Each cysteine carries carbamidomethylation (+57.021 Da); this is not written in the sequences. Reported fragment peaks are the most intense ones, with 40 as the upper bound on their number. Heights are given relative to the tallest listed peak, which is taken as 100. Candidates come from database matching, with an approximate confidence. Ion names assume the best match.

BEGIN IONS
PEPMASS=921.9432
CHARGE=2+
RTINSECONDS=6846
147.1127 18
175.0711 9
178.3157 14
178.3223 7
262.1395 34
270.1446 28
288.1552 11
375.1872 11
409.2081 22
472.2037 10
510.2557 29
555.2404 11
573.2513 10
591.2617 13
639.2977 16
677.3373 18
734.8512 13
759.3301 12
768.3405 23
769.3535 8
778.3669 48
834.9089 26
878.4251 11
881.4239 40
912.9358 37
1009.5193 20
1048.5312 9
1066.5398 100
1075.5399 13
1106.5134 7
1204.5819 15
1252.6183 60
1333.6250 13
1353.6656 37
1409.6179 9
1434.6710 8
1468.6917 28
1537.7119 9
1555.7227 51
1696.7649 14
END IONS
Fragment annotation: 147.1127 is y1 | 175.0711 is b2 | 262.1395 is y2 | 270.1446 is b3-H2O | 288.1552 is b3 | 375.1872 is b4 | 409.2081 is y3 | 472.2037 is b5-H2O | 510.2557 is y4 | 573.2513 is b6-H2O | 591.2617 is b6 | 639.2977 is y5 | 677.3373 is y11²⁺ | 734.8512 is y12²⁺ | 759.3301 is b7-H2O | 768.3405 is y6 | 778.3669 is y13²⁺ | 834.9089 is y14²⁺ | 878.4251 is y15²⁺ | 881.4239 is y7 | 912.9358 is prec-H2O²⁺ | 1009.5193 is y8 | 1048.5312 is y9-H2O | 1066.5398 is y9 | 1075.5399 is b10 | 1204.5819 is b11 | 1252.6183 is y10 | 1333.6250 is b12 | 1353.6656 is y11 | 1434.6710 is b13 | 1468.6917 is y12 | 1537.7119 is y13-H2O | 1555.7227 is y13 | 1696.7649 is b15
Interpretation: SSISDTWGKLEETFDK
Probability: 99%
Theoretical neutral mass: 1841.8683 Da
Explained intensity: 94%
Bonds covered: 15 of 15
Precursor neutral mass: 1841.872 Da

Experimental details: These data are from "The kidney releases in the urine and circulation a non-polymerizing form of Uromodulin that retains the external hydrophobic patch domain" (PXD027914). Recorded for this sample: organism: Homo sapiens; method: Orbitrap Fusion Lumos, trypsin digest, EThcD. Protease for the digest: trypsin. These are HCD spectra.